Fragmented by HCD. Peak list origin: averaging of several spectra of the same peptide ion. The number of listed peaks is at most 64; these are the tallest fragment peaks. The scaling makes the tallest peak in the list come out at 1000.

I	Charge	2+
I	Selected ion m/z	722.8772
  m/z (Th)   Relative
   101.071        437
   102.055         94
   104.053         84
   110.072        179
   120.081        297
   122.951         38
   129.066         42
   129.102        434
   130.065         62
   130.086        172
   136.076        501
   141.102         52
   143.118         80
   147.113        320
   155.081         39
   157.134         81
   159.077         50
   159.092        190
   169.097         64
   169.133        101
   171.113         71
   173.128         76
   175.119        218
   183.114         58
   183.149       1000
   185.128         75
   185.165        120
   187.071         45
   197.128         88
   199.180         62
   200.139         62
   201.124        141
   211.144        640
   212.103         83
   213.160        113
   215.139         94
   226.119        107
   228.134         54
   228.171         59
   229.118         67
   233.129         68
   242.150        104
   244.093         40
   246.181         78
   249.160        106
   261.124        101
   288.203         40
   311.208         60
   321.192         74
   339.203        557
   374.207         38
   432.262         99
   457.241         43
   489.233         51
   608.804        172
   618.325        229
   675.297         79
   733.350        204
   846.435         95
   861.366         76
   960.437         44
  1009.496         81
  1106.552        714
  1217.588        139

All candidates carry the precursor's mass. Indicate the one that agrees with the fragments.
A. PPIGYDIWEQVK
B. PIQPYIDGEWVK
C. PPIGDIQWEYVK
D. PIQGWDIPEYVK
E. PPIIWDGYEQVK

It's B: PIQPYIDGEWVK. b and y ion matches: 2 for A, 10 for B, 2 for C, 5 for D and 2 for E.

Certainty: very strong
Fragment matches:
| m/z | ion |
|---|---|
| 101.071 | Q immonium |
| 102.055 | E immonium |
| 129.102 | y1-H2O |
| 130.086 | y1-NH3 |
| 136.076 | Y immonium |
| 147.113 | y1 |
| 159.077 | internal-GE-CO |
| 159.092 | W immonium |
| 183.149 | a2 |
| 187.071 | internal-GE |
| 201.124 | internal-ID-CO |
| 211.144 | b2 |
| 226.119 | internal-QP |
| 228.171 | y2-H2O |
| 229.118 | internal-ID |
| 233.129 | internal-PY-CO |
| 242.150 | internal-IQ |
| 246.181 | y2 |
| 261.124 | internal-PY |
| 311.208 | a3 |
| 321.192 | b3-H2O |
| 339.203 | b3 |
| 374.207 | internal-PYI |
| 432.262 | y3 |
| 489.233 | internal-PYID |
| 608.804 | y10-H2O^2 |
| 618.325 | y5 |
| 675.297 | internal-PYIDGE |
| 733.350 | y6 |
| 846.435 | y7 |
| 1009.496 | y8 |
| 1106.552 | y9 |
| 1217.588 | y10-NH3 |